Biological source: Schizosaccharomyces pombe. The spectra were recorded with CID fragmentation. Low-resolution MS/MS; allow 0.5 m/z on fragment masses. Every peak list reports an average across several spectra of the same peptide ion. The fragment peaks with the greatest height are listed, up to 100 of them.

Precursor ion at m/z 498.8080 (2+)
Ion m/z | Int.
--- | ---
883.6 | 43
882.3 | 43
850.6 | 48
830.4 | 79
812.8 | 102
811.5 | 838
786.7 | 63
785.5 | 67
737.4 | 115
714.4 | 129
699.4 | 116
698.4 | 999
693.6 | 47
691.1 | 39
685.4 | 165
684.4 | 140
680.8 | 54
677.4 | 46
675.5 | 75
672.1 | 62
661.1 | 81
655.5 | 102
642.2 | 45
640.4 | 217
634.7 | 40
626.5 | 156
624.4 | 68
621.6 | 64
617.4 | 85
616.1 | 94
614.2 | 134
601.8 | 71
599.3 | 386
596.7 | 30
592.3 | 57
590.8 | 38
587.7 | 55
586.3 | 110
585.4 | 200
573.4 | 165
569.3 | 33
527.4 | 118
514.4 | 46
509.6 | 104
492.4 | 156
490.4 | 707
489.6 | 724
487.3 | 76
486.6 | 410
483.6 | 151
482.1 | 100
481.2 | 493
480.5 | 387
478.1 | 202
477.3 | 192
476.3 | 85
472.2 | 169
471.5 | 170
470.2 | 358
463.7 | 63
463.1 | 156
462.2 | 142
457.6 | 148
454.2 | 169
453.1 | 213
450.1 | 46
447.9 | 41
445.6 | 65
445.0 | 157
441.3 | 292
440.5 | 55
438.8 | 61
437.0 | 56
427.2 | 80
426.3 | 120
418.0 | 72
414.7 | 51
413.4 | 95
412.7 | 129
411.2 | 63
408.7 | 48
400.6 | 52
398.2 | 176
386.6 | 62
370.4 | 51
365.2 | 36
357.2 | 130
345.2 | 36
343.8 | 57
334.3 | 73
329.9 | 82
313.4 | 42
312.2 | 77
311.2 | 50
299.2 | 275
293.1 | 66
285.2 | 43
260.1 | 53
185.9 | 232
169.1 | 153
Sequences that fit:
#1 GQLVELPLK 0.99
PTMs: none
Molecular formula: C46H81N11O13
Theoretical neutral mass: 995.6015 Da
Explained intensity: 35%
Source protein: Phospholipase D1 (pld1, Q09706)
Residues: 1336-1344
Taxon: Schizosaccharomyces pombe
Order not shown by the fragments: G1-Q2
Assigned peaks: 260.1 = y2; 357.2 = y3; 470.2 = y4; 599.3 = y5; 698.4 = y6; 811.5 = y7; 185.9 = b2; 299.2 = b3; 398.2 = b4; 527.4 = b5; 640.4 = b6; 737.4 = b7; 850.6 = b8; 169.1 = b2-NH3; 489.6 = prec-H2O²⁺; 699.4 = y6+i